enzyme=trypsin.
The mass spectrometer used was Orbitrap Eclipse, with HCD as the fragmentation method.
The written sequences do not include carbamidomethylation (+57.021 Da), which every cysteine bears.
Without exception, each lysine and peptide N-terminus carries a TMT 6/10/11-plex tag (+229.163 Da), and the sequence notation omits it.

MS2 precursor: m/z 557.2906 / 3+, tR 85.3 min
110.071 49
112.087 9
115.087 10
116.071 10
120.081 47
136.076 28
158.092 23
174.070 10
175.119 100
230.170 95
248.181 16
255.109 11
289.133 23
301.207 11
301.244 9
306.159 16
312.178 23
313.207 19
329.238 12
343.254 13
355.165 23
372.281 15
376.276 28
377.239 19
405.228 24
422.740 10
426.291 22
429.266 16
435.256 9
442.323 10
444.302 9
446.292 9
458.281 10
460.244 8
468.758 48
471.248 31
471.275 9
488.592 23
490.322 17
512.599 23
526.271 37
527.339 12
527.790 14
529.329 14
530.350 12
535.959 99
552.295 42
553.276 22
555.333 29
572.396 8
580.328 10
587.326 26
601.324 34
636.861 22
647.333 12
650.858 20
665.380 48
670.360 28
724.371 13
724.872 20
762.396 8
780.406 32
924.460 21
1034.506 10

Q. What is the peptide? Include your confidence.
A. M[Oxidation]LEDRDLFVMR
Certainty: very high

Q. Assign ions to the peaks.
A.
imm. R-17	112.087
imm. F	120.081
y1-17	158.092
y1	175.119
whole tag	230.170
y2-17	289.133
y2	306.159
y3	405.228
b2-64	426.291
y7-17^2+	460.244
y7^2+	468.758
y8^2+	526.271
precursor-64^3+	535.959
y4	552.295
b3-64	555.333
b3-18	601.324
y10^2+	647.333
y5	665.380
b4-64	670.360
y6-18	762.396
y6	780.406
y8-17	1034.506

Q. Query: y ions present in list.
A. y1, y2, y3, y4, y5, y6, y7, y8 and y10.

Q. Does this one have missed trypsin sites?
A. 1, C-terminal to R5.

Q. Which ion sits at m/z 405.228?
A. At m/z 405.228 the ion is y3, which denotes the last 3 residues (VMR), charge 1+.